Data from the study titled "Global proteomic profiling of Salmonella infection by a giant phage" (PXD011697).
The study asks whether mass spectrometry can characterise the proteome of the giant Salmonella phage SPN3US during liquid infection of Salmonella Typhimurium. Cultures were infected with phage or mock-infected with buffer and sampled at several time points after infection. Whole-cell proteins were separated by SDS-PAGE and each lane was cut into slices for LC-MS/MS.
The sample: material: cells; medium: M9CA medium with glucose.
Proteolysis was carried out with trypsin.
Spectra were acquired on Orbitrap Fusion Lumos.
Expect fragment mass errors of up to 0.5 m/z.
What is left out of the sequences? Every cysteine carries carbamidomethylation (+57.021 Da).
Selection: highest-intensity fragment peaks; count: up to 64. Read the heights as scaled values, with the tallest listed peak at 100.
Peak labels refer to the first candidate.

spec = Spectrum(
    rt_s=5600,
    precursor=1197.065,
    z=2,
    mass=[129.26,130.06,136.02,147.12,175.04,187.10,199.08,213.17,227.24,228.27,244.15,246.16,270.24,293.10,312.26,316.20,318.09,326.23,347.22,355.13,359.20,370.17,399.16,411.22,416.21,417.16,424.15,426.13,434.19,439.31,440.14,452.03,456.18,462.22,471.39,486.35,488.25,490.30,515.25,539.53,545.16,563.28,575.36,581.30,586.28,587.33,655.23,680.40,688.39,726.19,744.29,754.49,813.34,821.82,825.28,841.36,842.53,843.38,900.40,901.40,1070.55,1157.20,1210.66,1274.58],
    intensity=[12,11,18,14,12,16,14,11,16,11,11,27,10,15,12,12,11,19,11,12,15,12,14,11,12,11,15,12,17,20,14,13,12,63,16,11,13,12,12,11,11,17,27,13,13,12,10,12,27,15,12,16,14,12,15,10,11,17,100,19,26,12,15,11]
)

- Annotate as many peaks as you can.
  136.02  immonium Y
147.12  y1
187.10  b2
244.15  b3
246.16  y2
370.17  b5-H2O
462.22  y4
575.36  y5
680.40  b7
688.39  y6
825.28  b8-H2O
843.38  b8
900.40  y8
901.40  y8 isotope
1070.55  y10
1274.58  y12

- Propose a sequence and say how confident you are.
  VSGGSYEYFEGM(ox)GLPDLISEVK, probability 99%